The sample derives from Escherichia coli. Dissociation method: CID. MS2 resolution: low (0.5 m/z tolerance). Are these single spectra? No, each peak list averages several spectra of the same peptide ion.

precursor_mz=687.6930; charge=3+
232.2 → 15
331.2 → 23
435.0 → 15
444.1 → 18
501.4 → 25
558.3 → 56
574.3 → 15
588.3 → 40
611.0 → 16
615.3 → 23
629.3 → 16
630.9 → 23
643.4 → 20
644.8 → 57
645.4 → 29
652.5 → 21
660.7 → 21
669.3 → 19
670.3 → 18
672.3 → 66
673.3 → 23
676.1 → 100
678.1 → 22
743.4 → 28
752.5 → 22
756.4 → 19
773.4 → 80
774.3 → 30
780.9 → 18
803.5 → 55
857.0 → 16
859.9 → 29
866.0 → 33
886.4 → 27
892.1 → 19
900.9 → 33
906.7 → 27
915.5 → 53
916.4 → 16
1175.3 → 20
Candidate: LM(ox)DSIAKGDEVLTNGGLVGR
Certainty: 0.99
Close rivals: nothing close
Molecular formula: C86H149N25O31S; Calculated mass: 2060.0572 Da; Explained intensity: 60%; Cleavages seen: 9 of 19; Residues whose order the peaks leave open: L1-M2, D3-G8, D9-V11, G16-L17, G19-R20
Identified fragments:
- y2, 232.2
- y3, 331.2
- y5, 501.4
- y6, 558.3
- b11 2+, 588.3
- y12 2+, 615.3
- b6-H2O, 629.3
- b12 2+, 644.8
- y7, 672.3
- y7 isotope, 673.3
- y15 2+ or b14-H2O 2+, 743.4
- b14 2+, 752.5
- y8-NH3, 756.4
- y8, 773.4
- y8 isotope, 774.3
- b15 2+, 780.9
- b17-H2O 2+, 857.0
- b17 2+, 866.0
- y9, 886.4
- y18-H2O 2+, 892.1
- y18 2+, 900.9
- b18 2+, 915.5